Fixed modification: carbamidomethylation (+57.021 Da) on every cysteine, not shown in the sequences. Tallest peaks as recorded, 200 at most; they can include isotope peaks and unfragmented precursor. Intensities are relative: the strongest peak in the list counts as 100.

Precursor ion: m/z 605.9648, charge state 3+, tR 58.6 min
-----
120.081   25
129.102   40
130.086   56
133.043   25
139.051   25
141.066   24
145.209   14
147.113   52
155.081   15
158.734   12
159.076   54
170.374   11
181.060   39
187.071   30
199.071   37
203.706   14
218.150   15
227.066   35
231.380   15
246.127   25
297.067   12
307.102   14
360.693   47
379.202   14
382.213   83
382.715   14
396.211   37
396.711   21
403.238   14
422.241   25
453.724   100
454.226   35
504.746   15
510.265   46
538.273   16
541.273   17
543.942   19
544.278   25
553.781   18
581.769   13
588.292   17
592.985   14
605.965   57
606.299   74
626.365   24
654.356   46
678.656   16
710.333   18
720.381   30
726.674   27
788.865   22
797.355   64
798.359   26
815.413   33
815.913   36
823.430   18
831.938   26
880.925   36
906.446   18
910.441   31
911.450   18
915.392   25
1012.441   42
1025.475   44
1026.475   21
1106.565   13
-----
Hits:
#1 GEPRTLHDLSCQFGAK (prob. 99%)
Chemical formula: C77H122N24O25S
Monoisotopic mass: 1814.8734 Da
Bond coverage: 10 of 15
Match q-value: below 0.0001
Order not shown by the fragments: G1-E2, P3-T5, C11-Q12, F13-G14
Annotation: 120.081 imm F; 129.102 y1-H2O; 130.086 y1-NH3; 133.043 imm C(cam); 147.113 y1; 159.076 a2; 187.071 b2; 218.150 y2; 396.211 b7++; 396.711 b7++ 13C; 422.241 y4; 453.724 b8++; 454.226 b8++ 13C; 510.265 b9++; 541.273 b5; 543.942 y14+++; 544.278 y14+++ 13C; 553.781 b10++; 581.769 y10++; 605.965 prec+++; 606.299 prec+++ 13C; 626.365 a6; 654.356 b6; 710.333 y6; 720.381 int(PRTLHD); 797.355 y7; 798.359 y7 13C; 815.413 y14++; 815.913 y14++ 13C; 906.446 b8; 910.441 y8; 911.450 y8 13C; 1025.475 y9; 1026.475 y9 13C; 1106.565 b10

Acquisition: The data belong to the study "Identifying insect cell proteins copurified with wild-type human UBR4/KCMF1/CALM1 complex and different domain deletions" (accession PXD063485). Sample species: Trichoplusia ni. Conditions of this sample: strain: High Five cells; material: purified recombinant human UBR4/KCMF1/CALM1 complex with copurified insect proteins; extract: HisTrap affinity and size-exclusion purification. enzyme=trypsin. Instrument: Orbitrap Exploris 480; fragmentation: HCD.